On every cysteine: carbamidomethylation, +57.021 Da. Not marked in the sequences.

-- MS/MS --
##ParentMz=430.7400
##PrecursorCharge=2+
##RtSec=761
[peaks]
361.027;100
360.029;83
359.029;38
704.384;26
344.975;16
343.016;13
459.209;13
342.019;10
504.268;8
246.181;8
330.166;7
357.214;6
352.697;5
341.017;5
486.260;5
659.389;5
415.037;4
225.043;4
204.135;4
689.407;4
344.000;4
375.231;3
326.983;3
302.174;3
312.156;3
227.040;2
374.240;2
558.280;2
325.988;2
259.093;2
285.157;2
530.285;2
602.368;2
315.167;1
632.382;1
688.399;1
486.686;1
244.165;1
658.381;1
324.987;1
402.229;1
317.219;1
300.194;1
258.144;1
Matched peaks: y5 (704.384), y4 (504.268), y2 (246.181), b3 (357.214), y5 2+ (352.697), b4 (486.260), y6 2+ (402.229)
ID: GVK(+72.02)EEVK (more likely than not)
Observed mass: 859.465 Da

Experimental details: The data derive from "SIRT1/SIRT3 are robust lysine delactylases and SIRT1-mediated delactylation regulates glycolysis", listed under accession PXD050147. Sample organism: Homo sapiens. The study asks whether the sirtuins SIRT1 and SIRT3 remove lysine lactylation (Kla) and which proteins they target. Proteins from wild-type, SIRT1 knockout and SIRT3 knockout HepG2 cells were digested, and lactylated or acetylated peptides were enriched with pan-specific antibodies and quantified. Experimental condition: strain: HepG2; material: cells; health: hepatoblastoma; genotype: SIRT1 knockout; extract: lysine lactylation peptide enrichment (pan anti-Kla). Digestion: trypsin. Precursors were fragmented using HCD; instrument: Q Exactive HF.